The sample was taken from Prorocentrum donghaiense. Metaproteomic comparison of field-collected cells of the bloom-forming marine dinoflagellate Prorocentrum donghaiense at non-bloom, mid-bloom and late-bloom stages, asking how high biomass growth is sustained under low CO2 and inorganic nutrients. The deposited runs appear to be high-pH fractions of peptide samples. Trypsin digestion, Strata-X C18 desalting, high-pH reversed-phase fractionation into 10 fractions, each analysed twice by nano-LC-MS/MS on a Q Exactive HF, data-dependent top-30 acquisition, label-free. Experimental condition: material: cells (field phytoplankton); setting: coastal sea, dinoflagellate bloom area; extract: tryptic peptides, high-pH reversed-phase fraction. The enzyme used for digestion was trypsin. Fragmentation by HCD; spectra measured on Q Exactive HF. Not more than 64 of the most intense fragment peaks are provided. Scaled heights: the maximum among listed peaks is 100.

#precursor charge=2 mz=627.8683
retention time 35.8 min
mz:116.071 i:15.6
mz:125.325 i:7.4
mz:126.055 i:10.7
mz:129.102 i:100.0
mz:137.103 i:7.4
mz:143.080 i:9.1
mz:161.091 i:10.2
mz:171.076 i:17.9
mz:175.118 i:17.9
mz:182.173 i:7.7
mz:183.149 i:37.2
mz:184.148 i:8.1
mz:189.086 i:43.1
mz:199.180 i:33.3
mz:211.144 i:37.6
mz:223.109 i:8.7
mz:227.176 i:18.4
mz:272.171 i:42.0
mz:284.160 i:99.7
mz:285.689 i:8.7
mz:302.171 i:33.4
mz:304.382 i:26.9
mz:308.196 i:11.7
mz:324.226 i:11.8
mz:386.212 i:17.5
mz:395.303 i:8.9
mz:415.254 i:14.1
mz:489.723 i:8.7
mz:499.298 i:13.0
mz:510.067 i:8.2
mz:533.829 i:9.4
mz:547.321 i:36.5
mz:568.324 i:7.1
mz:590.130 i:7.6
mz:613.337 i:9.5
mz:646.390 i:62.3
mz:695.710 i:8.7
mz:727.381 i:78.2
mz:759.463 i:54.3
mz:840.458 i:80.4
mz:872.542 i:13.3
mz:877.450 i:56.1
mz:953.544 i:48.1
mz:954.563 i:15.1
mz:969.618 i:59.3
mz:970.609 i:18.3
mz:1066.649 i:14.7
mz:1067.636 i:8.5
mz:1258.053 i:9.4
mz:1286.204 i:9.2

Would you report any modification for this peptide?
Nope.

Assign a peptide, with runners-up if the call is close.
STLLLNNINPR
Confidence in the match: high, 90%

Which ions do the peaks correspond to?
175.118 -> y1, 272.171 -> y2, 386.212 -> y3, 499.298 -> y4, 613.337 -> y5, 727.381 -> y6, 840.458 -> y7, 953.544 -> y8, 1066.649 -> y9, 533.829 -> y9^2, 189.086 -> b2, 302.171 -> b3, 415.254 -> b4, 171.076 -> b2-H2O, 284.160 -> b3-H2O, 161.091 -> a2, 199.180 -> int LL-CO, 227.176 -> int LL

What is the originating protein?
Uncharacterized protein (PCOR1329_LOCUS44802, A0ABN9U345, Prorocentrum cordatum), residues 337 to 347.